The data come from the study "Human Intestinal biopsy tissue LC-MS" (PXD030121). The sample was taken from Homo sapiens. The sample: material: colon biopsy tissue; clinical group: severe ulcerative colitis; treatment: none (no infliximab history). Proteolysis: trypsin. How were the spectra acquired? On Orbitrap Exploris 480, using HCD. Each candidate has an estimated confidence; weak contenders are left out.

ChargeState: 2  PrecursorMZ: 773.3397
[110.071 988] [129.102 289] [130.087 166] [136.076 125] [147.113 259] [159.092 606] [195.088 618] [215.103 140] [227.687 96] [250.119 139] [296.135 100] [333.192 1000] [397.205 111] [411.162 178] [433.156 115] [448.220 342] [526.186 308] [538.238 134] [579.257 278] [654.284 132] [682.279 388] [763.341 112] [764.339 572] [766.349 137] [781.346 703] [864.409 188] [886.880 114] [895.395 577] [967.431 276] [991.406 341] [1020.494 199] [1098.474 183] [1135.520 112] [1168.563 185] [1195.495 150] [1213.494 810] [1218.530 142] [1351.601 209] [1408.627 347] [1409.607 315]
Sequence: HGTDDGVVWMN[+0.9840]WK
Probability correct: 0.99
PTMs: deamidation on N11
Formula: C69H96N18O21S
Monoisotopic mass: 1544.6718 Da
Mass error: -4.5 ppm
Explained intensity: 79%
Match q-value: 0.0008
From protein: Fibrinogen beta chain (FGB, P02675)
Position in protein: 459-471
Taxon: Homo sapiens
Peak assignments:
[110.071 988][immonium H] [129.102 289][y1-H2O] [130.087 166][y1-NH3] [136.076 125][unknown] [147.113 259][y1] [159.092 606][immonium W] [195.088 618][b2] [215.103 140][unknown] [227.687 96][unknown] [250.119 139][unknown] [296.135 100][b3] [333.192 1000][y2] [397.205 111][unknown] [411.162 178][b4] [433.156 115][internal-WMN[+0.9840]] [448.220 342][y3] [526.186 308][b5] [538.238 134][unknown] [579.257 278][y4] [654.284 132][a7] [682.279 388][b7] [763.341 112][b8-H2O] [764.339 572][prec-H2O²⁺] [766.349 137][unknown] [781.346 703][b8] [864.409 188][y6] [886.880 114][unknown] [895.395 577][unknown] [967.431 276][b9] [991.406 341][unknown] [1020.494 199][y8] [1098.474 183][b10] [1135.520 112][y9] [1168.563 185][unknown] [1195.495 150][b11-H2O] [1213.494 810][b11] [1218.530 142][unknown] [1351.601 209][y11] [1408.627 347][y12] [1409.607 315][unknown]